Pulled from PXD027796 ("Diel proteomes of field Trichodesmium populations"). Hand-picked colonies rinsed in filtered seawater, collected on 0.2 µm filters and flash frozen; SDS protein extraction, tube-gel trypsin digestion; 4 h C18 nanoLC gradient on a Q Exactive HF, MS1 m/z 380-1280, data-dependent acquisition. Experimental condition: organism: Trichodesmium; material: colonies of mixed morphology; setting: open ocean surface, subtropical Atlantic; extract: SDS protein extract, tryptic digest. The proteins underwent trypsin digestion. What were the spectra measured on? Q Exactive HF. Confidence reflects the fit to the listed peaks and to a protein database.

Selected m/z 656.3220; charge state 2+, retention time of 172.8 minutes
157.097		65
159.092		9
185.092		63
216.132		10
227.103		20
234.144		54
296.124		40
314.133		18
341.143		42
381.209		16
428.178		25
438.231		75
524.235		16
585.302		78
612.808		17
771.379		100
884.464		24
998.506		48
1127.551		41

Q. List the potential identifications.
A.
1. SPQ(deam)NLWFGFSK (confidence 0.99)

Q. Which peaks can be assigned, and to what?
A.
  771.379 y6
  585.302 y5
  438.231 y4
  157.097 a2
  185.092 b2
  234.144 y2
  998.506 y8
  341.143 PQ(deam)N internal
  1127.551 y9
  296.124 b3-H2O
  428.178 b4
  884.464 y7
  227.103 PQ(deam) internal
  314.133 b3
  612.808 y10^2+
  381.209 y3
  524.235 b5-NH3
  216.132 y2-H2O
  159.092 W immonium

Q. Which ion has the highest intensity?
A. At m/z 771.379 the ion is y6, which denotes the last 6 residues (WFGFSK), charge 1+.

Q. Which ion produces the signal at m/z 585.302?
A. m/z 585.302 is y5: the last 5 residues (FGFSK), charge 1+.